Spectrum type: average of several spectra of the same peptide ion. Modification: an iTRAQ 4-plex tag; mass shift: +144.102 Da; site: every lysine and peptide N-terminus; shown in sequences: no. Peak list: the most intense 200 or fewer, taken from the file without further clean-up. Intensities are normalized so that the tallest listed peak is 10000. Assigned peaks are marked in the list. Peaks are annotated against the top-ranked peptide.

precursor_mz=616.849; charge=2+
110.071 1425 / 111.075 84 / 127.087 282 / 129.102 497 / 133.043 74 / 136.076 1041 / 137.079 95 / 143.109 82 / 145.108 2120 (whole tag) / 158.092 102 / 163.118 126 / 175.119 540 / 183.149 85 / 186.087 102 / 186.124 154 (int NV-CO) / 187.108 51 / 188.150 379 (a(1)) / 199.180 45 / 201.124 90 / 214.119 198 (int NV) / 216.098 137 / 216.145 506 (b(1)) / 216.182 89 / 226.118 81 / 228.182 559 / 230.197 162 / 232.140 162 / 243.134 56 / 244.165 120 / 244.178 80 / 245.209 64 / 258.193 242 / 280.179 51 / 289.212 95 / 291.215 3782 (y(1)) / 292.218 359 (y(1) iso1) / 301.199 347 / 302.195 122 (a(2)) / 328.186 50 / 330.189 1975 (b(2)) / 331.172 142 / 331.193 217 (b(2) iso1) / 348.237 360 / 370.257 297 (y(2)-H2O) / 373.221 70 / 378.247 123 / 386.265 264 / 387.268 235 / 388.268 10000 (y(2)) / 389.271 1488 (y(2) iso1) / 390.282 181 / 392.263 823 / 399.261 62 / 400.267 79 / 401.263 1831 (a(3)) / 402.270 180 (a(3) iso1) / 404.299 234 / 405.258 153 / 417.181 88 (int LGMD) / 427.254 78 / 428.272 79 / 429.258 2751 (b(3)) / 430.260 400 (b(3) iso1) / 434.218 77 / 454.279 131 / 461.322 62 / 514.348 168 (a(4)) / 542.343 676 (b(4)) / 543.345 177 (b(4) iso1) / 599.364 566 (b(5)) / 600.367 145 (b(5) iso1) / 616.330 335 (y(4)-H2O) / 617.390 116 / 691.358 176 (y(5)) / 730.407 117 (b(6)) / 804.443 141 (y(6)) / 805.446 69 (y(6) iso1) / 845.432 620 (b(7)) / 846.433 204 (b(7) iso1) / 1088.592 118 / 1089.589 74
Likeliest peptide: ANVLGMDPK
Estimated confidence: 0.99
Other candidates: none
Modified residues: only the fixed ones
Theoretical neutral mass: 1231.6838 Da
Intensity explained: 74%
Bonds covered: 8 of 8
Residues whose order the peaks leave open: none

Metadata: The origin of the sample is Plasmodium falciparum. Fragmentation was done with HCD.